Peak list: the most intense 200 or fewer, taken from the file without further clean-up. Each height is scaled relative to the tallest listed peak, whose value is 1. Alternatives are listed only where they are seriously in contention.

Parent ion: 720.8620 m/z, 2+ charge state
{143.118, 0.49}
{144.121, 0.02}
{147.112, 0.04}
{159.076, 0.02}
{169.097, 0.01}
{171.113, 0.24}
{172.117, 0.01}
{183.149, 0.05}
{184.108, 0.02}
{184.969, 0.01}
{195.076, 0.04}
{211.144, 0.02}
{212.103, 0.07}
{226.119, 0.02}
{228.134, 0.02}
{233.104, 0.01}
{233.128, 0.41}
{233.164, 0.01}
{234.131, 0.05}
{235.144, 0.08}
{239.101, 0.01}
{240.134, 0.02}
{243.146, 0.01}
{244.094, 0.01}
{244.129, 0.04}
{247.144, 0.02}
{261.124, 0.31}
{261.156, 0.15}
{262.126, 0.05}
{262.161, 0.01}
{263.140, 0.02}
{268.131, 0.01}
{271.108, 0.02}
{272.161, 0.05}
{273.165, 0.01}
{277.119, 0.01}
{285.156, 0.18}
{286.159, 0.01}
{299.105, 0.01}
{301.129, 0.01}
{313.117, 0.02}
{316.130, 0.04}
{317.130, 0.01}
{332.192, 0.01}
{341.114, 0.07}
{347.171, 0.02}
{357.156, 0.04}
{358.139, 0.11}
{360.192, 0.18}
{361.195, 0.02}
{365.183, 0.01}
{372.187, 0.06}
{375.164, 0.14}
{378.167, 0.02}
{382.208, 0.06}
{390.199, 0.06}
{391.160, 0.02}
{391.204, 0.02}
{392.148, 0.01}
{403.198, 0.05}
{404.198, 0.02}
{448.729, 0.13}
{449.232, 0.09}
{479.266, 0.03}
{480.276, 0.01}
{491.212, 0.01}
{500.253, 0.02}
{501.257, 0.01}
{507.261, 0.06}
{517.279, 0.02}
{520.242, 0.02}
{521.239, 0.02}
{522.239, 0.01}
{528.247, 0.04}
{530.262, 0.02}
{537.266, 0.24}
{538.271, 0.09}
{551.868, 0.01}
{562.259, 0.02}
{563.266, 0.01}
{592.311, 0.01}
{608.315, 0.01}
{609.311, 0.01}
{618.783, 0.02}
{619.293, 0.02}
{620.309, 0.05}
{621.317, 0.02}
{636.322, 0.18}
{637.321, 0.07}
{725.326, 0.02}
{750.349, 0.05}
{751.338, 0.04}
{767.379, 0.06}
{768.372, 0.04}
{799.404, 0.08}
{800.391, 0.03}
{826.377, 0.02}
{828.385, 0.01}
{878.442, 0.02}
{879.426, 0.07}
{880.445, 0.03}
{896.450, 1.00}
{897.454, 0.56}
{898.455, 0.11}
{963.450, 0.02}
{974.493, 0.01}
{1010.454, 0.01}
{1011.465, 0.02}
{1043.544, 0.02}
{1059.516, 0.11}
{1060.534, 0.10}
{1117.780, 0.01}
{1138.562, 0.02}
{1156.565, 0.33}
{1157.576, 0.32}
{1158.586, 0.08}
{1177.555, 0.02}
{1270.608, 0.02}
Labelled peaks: 147.112 is y1+ +K, 261.156 is y2+ +N, 390.199 is y3+ +E, 537.266 is y4+ +F, 799.404 is y6+ +YV, 896.450 is y7+ +P, 448.729 is y7++, 1059.516 is y8+ +Y, 530.262 is y8++, 1156.565 is y9+ +P, 1270.608 is y10+ +N, 171.113 is b2+ +GI, 285.156 is b3+ +N, 382.208 is b4+ +P, 243.146 is y2-H2O+, 244.129 is y2-NH3+, 372.187 is y3-H2O+, 520.242 is y4-NH3+, 878.442 is y7-H2O+, 879.426 is y7-NH3+, 1138.562 is y9-H2O+, 268.131 is b3-NH3+, 365.183 is b4-NH3+, 528.247 is b5-NH3+, 143.118 is a2+, 184.108 is int. NP-CO, 212.103 is int. NP, 228.134 is int. IN, 233.128 is int. PY-CO, 235.144 is int. YV-CO, 244.094 is int. EN, 247.144 is int. VF, 261.124 is int. PY, 263.140 is int. YV, 277.119 is int. FE, 360.192 is int. PYV, 375.164 is int. NPY, 391.160 is int. FEN, 507.261 is int. PYVF, 521.239 is int. PYPY, 620.309 is int. PYPYV, 750.349 is int. PYVFEN, 767.379 is int. PYPYVF, 144.121 is a2+ isotope, 172.117 is b2+ isotope, 234.131 is int. PY-CO isotope, 262.126 is int. PY isotope, 262.161 is y2+ isotope, 286.159 is b3+ isotope, 361.195 is int. PYV isotope, 391.204 is y3+ isotope, 449.232 is y7++ isotope, 522.239 is int. PYPY isotope, 538.271 is y4+ isotope, 621.317 is int. PYPYV isotope, 897.454 is y7+ isotope, 898.455 is y7+ 2nd isotope, 1157.576 is y9+ isotope, 1158.586 is y9+ 2nd isotope
Assignment: GINPYPYVFENK
Certainty: 99%
Could also be: none close
PTMs: none | Mass error: +0.6 ppm | Bonds covered: 9 of 11 | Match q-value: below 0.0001 | Observed mass: 1439.709 Da
Likely also present: TGIAPLFNEEQMTYHYDK (3+, m/z 719.67): 159.076 is b2+, 272.161 is b3+, 562.259 is y4+, 725.326 is y5+, 826.377 is y6+

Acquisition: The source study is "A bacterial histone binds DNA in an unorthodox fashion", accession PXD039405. Proteins were subjected to digestion with trypsin. Precursors were fragmented using HCD.